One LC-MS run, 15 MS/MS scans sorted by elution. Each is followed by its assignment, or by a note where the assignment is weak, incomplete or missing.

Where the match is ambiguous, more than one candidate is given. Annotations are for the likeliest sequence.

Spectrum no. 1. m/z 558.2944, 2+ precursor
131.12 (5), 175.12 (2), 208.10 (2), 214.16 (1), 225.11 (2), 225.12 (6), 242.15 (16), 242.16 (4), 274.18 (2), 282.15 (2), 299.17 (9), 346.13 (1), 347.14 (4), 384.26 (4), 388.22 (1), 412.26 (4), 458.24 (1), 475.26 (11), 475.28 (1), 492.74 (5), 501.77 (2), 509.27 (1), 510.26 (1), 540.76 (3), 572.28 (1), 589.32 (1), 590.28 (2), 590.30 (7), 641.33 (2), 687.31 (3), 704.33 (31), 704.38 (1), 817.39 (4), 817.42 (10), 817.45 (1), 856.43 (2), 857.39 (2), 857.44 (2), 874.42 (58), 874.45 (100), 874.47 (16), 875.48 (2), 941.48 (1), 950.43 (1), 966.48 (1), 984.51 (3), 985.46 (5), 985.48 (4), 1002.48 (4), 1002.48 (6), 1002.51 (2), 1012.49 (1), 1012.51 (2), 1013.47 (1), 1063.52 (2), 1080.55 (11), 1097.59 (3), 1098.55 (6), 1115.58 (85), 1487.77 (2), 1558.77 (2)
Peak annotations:
m/z 175.12: y1
m/z 475.26: y4
m/z 704.33: y6
m/z 817.42: y7
m/z 874.45: y8
m/z 1002.48: y9
m/z 242.15: b2
m/z 299.17: b3
m/z 412.26: b4
m/z 641.33: b6
m/z 941.48: b9
m/z 458.24: y4-NH3
m/z 572.28: y5-NH3
m/z 687.31: y6-NH3
m/z 856.43: y8-H2O
m/z 985.46: y9-NH3
m/z 492.74: y9-H2O++
m/z 225.12: b2-NH3
m/z 509.27: b5-H2O
m/z 510.26: b5-NH3
m/z 214.16: a2
m/z 384.26: a4
m/z 1115.58: p
Putative IDs:
* LQGLDNSNVR (confidence 0.99)
Modifications: none
Theoretical neutral mass: 1114.5731 Da
Error: +1.0 ppm
Explained intensity: 64%
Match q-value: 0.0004
Precursor neutral mass: 1114.574 Da
Order not fixed by the main ion series: D5-N6, S7-V9

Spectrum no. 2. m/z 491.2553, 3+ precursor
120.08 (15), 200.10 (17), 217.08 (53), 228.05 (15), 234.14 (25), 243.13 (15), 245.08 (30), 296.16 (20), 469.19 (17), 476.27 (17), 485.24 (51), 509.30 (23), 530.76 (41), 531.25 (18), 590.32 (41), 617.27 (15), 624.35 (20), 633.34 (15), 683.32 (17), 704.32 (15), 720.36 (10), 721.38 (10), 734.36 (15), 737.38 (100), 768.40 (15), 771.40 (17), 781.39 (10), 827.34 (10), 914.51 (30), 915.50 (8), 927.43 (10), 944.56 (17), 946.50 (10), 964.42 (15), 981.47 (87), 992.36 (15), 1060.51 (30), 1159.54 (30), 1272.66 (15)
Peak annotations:
m/z 509.30: y4
m/z 624.35: y5
m/z 771.40: y6
m/z 1060.51: y9
m/z 530.76: y9++
m/z 1272.66: y11
m/z 200.10: b2
m/z 296.16: b3-NH3
m/z 683.32: b7-H2O
m/z 485.24: p-H2O+++
m/z 120.08: imm(F)
Putative IDs:
* QAIVDSSFDAYKK (confidence 0.90)
Modifications: none
Theoretical neutral mass: 1470.7355 Da
Error: +5.8 ppm
Explained intensity: 28%
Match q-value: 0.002
Precursor neutral mass: 1470.744 Da
Order not fixed by the main ion series: Q1-A2, I3-V4, D5-S7, A10-K13

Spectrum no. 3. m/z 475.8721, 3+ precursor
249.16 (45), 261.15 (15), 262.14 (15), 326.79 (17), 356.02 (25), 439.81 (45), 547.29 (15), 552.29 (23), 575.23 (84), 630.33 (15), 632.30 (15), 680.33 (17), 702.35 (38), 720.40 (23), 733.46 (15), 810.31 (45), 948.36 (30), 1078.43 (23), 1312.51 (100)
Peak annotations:
m/z 810.31: y6
m/z 1078.43: y8
m/z 575.23: y9++
m/z 1312.51: y10
m/z 249.16: a2
Putative IDs:
* IYAMHWC(cam)SDSR (confidence 0.90)
Modifications: carbamidomethylation on C7
Theoretical neutral mass: 1424.5965 Da
Error: -1.4 ppm
Explained intensity: 49%
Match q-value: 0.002
Precursor neutral mass: 1424.594 Da
Order not fixed by the main ion series: M4-H5, W6-R11

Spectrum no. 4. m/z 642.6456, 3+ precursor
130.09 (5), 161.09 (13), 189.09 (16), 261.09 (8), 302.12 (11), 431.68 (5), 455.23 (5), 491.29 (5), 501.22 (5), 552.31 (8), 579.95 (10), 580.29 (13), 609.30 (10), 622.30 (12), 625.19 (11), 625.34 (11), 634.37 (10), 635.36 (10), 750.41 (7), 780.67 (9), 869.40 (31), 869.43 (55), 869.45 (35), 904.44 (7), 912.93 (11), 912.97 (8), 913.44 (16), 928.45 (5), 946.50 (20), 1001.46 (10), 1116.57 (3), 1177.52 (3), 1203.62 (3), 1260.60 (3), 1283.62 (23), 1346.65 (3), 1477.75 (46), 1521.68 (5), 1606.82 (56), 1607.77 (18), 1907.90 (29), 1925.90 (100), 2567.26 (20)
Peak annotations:
m/z 491.29: y5
m/z 946.50: y9
m/z 625.34: y11++
m/z 1477.75: y13
m/z 1606.82: y14
m/z 869.43: y15++
m/z 579.95: y15+++
m/z 912.93: y16++
m/z 189.09: b2
m/z 904.44: y16-NH3++
m/z 302.12: b3-H2O
m/z 161.09: a2
m/z 580.29: y15+++ M+1
m/z 913.44: y16++ M+1
Putative IDs:
* TSMENNFRPVQMVSSAK (confidence 0.90)
Modifications: none
Theoretical neutral mass: 1924.9135 Da
Error: +0.8 ppm
Explained intensity: 42%
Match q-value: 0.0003
Precursor neutral mass: 1924.915 Da
Order not fixed by the main ion series: F7-R8, P9-M12, V13-K17

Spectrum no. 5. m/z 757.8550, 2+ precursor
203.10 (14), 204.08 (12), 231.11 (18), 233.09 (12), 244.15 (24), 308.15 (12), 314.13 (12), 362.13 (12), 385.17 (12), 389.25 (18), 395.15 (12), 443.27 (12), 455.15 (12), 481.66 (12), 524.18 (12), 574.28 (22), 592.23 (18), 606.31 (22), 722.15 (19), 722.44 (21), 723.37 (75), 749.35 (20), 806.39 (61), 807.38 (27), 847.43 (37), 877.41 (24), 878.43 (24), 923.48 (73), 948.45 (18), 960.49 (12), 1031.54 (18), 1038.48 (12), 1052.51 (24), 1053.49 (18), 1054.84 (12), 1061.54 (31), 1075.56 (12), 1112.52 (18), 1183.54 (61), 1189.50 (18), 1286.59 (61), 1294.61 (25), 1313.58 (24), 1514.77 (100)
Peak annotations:
m/z 723.37: y6
m/z 923.48: y8
m/z 1052.51: y9
m/z 203.10: b2
m/z 592.23: b5
m/z 1183.54: b10
m/z 1294.61: y11-H2O
m/z 314.13: b3-H2O
m/z 749.35: p-NH3++
Putative IDs:
* TTEMETVYDLGQK (confidence 0.90)
Modifications: none
Theoretical neutral mass: 1513.6970 Da
Error: -1.0 ppm
Explained intensity: 29%
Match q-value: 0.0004
Precursor neutral mass: 1513.695 Da
Order not fixed by the main ion series: E3-M4, T6-V7, Y8-L10, G11-K13

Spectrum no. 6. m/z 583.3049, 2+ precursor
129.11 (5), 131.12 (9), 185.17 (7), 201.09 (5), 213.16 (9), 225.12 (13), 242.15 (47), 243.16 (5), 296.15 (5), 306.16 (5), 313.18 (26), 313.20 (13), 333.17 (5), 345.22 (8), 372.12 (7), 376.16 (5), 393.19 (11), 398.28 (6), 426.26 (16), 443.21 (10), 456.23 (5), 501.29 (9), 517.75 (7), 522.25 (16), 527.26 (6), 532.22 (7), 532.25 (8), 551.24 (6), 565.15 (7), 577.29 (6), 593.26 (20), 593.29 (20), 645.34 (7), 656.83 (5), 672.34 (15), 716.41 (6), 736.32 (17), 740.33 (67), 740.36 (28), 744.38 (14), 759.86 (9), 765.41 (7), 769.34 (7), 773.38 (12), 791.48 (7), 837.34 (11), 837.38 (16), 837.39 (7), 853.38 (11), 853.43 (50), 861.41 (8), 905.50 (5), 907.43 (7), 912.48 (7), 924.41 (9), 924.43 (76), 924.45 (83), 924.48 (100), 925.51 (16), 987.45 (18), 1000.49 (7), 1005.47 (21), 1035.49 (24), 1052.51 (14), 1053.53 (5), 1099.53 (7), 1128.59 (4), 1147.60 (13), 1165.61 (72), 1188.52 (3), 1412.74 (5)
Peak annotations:
m/z 306.16: y2
m/z 393.19: y3
m/z 593.26: y5
m/z 740.33: y6
m/z 853.43: y7
m/z 924.45: y8
m/z 1052.51: y9
m/z 242.15: b2
m/z 313.18: b3
m/z 426.26: b4
m/z 376.16: y3-NH3
m/z 907.43: y8-NH3
m/z 1035.49: y9-NH3
m/z 517.75: y9-H2O++
m/z 225.12: b2-NH3
m/z 296.15: b3-NH3
Putative IDs:
* IQALFAESMR (confidence 0.99)
Modifications: none
Theoretical neutral mass: 1164.5961 Da
Error: -0.8 ppm
Explained intensity: 35%
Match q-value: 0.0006
Precursor neutral mass: 1164.595 Da
Order not fixed by the main ion series: A6-E7, M9-R10

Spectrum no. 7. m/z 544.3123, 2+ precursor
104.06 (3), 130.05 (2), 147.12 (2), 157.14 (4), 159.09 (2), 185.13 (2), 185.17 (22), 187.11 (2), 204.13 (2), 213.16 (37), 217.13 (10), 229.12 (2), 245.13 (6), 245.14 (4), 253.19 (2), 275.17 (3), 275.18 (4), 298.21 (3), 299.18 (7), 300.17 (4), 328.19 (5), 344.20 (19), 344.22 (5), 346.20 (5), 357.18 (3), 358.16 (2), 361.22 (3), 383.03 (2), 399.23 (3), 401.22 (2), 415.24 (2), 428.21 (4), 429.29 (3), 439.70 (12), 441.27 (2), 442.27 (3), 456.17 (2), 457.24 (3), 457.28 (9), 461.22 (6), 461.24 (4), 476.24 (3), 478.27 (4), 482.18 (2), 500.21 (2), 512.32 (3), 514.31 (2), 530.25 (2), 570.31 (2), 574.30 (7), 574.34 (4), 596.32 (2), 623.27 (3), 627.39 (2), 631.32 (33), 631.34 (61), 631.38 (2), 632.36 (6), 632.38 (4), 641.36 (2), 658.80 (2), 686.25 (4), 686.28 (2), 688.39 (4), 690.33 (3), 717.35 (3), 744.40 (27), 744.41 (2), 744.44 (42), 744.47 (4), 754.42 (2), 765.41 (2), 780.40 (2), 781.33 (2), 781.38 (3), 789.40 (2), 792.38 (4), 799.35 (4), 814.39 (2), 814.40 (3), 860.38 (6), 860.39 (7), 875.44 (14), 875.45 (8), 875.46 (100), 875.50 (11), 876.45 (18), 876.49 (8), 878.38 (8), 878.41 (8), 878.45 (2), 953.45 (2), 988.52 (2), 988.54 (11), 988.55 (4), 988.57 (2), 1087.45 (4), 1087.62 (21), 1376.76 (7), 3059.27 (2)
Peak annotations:
m/z 204.13: y2
m/z 461.24: y5
m/z 631.34: y7
m/z 744.41: y8
m/z 875.46: y9
m/z 988.55: y10
m/z 213.16: b2
m/z 344.20: b3
m/z 457.28: b4
m/z 514.31: b5
m/z 627.39: b6
m/z 187.11: y2-NH3
m/z 185.17: a2
m/z 429.29: a4
m/z 1087.62: p
m/z 357.18: int(GLDA)
m/z 415.24: int(LMLG)
Putative IDs:
* VLMLGLDAAGK (confidence 0.99)
Modifications: none
Theoretical neutral mass: 1086.6107 Da
Error: -0.6 ppm
Explained intensity: 40%
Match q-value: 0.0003
Precursor neutral mass: 1086.610 Da
Order not fixed by the main ion series: D7-A9, G10-K11

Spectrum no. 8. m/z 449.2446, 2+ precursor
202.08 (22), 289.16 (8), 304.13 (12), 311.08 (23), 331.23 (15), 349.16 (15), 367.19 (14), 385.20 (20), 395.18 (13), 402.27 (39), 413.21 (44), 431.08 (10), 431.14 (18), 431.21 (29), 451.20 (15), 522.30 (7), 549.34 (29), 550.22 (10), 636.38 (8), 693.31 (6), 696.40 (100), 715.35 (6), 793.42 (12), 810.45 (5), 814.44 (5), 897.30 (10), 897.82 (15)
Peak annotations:
m/z 331.23: y3
m/z 402.27: y4
m/z 549.34: y5
m/z 696.40: y6
m/z 810.45: y7
m/z 202.08: b2
m/z 793.42: y7-NH3
Putative IDs:
* SNFFAALK (confidence 0.99)
Modifications: none
Theoretical neutral mass: 896.4756 Da
Error: -1.1 ppm
Explained intensity: 44%
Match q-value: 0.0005
Precursor neutral mass: 896.475 Da
Order not fixed by the main ion series: A6-K8

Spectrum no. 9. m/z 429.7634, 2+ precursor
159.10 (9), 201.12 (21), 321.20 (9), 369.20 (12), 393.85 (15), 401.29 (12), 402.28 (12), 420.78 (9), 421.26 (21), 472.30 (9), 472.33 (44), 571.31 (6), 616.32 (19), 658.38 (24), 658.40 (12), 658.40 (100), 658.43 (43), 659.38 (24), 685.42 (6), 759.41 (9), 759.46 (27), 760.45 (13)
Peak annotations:
m/z 401.29: y3
m/z 472.33: y4
m/z 658.40: y5
m/z 759.46: y6
m/z 201.12: b2
m/z 571.31: b5
m/z 369.20: b3-H2O
Putative IDs:
* VTWALIR (confidence 0.99)
Modifications: none
Theoretical neutral mass: 857.5123 Da
Error: -0.1 ppm
Explained intensity: 49%
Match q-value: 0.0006
Precursor neutral mass: 857.512 Da
Order not fixed by the main ion series: I6-R7

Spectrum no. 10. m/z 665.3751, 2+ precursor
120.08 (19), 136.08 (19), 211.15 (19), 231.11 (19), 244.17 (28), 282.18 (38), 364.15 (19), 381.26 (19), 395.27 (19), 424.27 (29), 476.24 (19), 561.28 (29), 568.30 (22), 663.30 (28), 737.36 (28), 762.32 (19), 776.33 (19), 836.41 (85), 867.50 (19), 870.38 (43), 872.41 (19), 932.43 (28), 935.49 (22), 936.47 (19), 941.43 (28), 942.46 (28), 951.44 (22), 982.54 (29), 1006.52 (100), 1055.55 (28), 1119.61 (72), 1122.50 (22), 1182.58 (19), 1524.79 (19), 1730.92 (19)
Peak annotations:
m/z 737.36: y7
m/z 836.41: y8
m/z 935.49: y9
m/z 1006.52: y10
m/z 1119.61: y11
m/z 211.15: b2
m/z 395.27: b4
m/z 282.18: int(PIA)
m/z 381.26: int(PIAV)
m/z 120.08: imm(F)
Putative IDs:
* IPIAVVSGSDFPK (confidence 0.90)
Modifications: none
Theoretical neutral mass: 1328.7340 Da
Error: +1.2 ppm
Explained intensity: 42%
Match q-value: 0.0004
Precursor neutral mass: 1328.736 Da
Order not fixed by the main ion series: I1-P2, S7-K13

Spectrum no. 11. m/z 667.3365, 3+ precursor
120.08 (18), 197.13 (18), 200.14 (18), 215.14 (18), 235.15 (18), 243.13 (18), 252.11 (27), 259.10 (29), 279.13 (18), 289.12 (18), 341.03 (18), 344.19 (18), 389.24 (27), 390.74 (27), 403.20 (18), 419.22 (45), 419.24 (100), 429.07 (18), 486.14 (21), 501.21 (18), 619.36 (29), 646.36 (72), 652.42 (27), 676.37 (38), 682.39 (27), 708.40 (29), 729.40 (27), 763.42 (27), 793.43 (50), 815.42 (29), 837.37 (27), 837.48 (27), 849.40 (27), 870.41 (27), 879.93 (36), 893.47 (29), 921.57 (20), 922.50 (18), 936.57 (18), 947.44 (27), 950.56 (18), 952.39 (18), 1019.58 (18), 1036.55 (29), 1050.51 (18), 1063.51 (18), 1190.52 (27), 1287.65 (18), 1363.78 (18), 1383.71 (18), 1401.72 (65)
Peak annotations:
m/z 419.24: y3
m/z 646.36: y5
m/z 793.43: y6
m/z 243.13: b2
m/z 501.21: b4
m/z 870.41: y14-H2O++
m/z 947.44: b8-NH3
m/z 1190.52: b10-NH3
m/z 215.14: a2
Putative IDs:
* ELEEVLNHNEFNIPFR (confidence 0.90)
Modifications: none
Theoretical neutral mass: 1998.9799 Da
Error: +3.9 ppm
Explained intensity: 26%
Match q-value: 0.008
Precursor neutral mass: 1998.988 Da
Order not fixed by the main ion series: E1-L2, V5-E10, N12-I13, P14-R16

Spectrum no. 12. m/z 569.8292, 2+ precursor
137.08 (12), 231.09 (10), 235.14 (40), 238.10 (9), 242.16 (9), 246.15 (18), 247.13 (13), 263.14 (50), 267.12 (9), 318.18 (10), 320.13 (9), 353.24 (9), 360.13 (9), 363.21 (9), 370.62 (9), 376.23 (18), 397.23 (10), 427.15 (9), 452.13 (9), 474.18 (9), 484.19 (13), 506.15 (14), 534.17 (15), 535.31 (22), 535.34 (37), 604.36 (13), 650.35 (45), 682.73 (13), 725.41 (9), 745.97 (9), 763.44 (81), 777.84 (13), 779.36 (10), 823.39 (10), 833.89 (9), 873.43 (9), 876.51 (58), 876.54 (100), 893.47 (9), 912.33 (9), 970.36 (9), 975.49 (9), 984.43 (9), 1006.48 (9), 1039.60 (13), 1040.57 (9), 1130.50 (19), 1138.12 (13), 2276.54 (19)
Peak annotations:
m/z 650.35: y6
m/z 763.44: y7
m/z 876.51: y8
m/z 1039.60: y9
m/z 263.14: b2
m/z 376.23: b3
m/z 235.14: a2
m/z 318.18: int(FGL)
Putative IDs:
* VYIIDFGLAK (confidence 0.90)
Modifications: none
Theoretical neutral mass: 1137.6434 Da
Error: +0.4 ppm
Explained intensity: 35%
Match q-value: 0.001
Precursor neutral mass: 1137.644 Da
Order not fixed by the main ion series: D5-K10

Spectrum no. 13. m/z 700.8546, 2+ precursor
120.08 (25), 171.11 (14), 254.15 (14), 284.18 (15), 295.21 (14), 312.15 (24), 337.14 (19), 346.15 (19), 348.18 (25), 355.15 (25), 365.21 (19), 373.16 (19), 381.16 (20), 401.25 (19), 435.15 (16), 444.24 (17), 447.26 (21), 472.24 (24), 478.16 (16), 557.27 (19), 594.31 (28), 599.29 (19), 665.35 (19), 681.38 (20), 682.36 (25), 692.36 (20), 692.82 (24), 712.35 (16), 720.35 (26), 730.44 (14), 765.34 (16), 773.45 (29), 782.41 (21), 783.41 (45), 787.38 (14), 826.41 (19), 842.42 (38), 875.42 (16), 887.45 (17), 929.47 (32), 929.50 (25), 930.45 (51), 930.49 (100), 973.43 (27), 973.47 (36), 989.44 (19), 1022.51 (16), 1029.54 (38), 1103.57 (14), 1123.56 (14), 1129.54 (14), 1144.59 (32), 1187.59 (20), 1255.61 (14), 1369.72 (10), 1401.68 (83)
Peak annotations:
m/z 348.18: y3
m/z 447.26: y4
m/z 782.41: y7
m/z 929.47: y8
m/z 373.16: b4
m/z 472.24: b5
m/z 720.35: b7
m/z 692.36: a7
m/z 120.08: imm(F)
Putative IDs:
* GSLDVFTSFVNSK (confidence 0.90)
Modifications: none
Theoretical neutral mass: 1399.6983 Da
Error: -2.6 ppm
Explained intensity: 16%
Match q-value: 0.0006
Precursor neutral mass: 1399.695 Da
Order not fixed by the main ion series: G1-D4, S8-F9, N11-K13

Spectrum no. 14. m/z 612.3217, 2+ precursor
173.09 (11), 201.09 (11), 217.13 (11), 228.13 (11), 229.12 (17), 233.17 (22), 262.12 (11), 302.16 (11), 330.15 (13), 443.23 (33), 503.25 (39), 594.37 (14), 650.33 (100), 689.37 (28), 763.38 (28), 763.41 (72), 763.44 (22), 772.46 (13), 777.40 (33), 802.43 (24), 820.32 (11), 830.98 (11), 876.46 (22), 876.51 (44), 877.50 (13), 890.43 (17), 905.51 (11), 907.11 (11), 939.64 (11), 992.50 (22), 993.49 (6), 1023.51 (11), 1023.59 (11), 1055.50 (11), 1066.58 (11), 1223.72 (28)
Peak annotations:
m/z 650.33: y5
m/z 763.41: y6
m/z 876.51: y7
m/z 201.09: b2
m/z 330.15: b3-H2O
m/z 443.23: b4-H2O
m/z 173.09: a2
Putative IDs:
* EAFILFDVNR (confidence 0.90)
Modifications: none
Theoretical neutral mass: 1222.6346 Da
Error: -4.7 ppm
Explained intensity: 37%
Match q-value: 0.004
Precursor neutral mass: 1222.629 Da
Order not fixed by the main ion series: E1-A2, F6-R10

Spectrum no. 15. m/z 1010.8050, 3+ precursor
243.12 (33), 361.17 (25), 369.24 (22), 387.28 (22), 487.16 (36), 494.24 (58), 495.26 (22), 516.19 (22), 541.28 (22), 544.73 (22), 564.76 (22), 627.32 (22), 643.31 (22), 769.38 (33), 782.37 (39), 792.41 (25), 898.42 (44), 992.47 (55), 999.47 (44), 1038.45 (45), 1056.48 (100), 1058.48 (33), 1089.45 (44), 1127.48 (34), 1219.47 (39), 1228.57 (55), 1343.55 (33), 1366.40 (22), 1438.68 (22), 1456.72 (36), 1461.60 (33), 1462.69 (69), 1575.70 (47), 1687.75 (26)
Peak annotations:
m/z 494.24: y4
m/z 769.38: y6
m/z 898.42: y7
m/z 999.47: y8
m/z 1056.48: y9
m/z 1228.57: y11
m/z 1038.45: y9-H2O
m/z 1438.68: y13-H2O
m/z 782.37: b7-H2O
Putative IDs:
* QVEIDSQQC(cam)MLEILDTAGTEQFTAM(ox)R (confidence 0.60)
Precursor neutral mass: 3029.393 Da

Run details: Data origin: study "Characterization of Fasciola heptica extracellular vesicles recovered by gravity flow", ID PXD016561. The material is from Fasciola hepatica. Sample details: material: extracellular vesicles from excretory-secretory products; time: adult stage, 5 h culture; extract: gravity flow dialysis isolation. enzyme=trypsin.